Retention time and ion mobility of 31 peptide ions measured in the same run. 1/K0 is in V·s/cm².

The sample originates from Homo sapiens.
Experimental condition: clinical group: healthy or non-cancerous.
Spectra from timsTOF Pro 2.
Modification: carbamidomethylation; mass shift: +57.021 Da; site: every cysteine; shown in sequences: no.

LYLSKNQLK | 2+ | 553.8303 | 10.5 min | 0.896
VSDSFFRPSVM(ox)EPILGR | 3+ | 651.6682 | 29.4 min | 0.851
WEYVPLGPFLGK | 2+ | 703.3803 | 37.5 min | 0.962
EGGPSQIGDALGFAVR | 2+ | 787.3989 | 31.6 min | 1.008
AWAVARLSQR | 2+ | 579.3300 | 15.0 min | 0.894
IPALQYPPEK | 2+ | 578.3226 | 21.5 min | 0.885
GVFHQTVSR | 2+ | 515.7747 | 7.8 min | 0.832
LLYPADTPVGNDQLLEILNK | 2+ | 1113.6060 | 38.9 min | 1.213
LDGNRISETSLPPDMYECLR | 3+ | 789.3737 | 40.3 min | 0.923
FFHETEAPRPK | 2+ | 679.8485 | 8.8 min | 0.984
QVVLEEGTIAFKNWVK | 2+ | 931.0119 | 42.1 min | 1.186
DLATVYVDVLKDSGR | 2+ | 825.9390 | 41.9 min | 1.113
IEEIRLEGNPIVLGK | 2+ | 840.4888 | 28.4 min | 1.064
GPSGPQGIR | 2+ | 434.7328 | 6.1 min | 0.745
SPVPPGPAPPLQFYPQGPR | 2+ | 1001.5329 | 29.8 min | 1.147
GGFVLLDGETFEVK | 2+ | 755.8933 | 40.9 min | 1.002
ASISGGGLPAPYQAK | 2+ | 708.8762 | 17.2 min | 0.972
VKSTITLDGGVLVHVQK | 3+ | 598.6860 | 42.1 min | 0.877
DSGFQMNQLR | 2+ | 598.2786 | 19.0 min | 0.856
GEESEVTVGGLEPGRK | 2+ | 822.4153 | 13.6 min | 1.065
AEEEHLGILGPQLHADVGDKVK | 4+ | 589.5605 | 21.8 min | 0.830
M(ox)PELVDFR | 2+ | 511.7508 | 21.9 min | 0.815
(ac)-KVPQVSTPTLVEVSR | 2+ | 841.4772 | 25.7 min | 1.067
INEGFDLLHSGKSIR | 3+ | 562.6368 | 21.8 min | 0.870
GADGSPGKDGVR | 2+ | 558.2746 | 3.8 min | 0.824
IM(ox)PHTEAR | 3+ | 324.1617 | 3.9 min | 0.678
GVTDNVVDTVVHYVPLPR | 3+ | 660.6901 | 38.9 min | 0.934
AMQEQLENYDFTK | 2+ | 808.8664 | 22.6 min | 1.037
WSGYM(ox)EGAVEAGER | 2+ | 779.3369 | 14.5 min | 0.976
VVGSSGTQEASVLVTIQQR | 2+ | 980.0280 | 25.2 min | 1.125
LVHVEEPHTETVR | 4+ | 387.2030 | 40.9 min | 0.733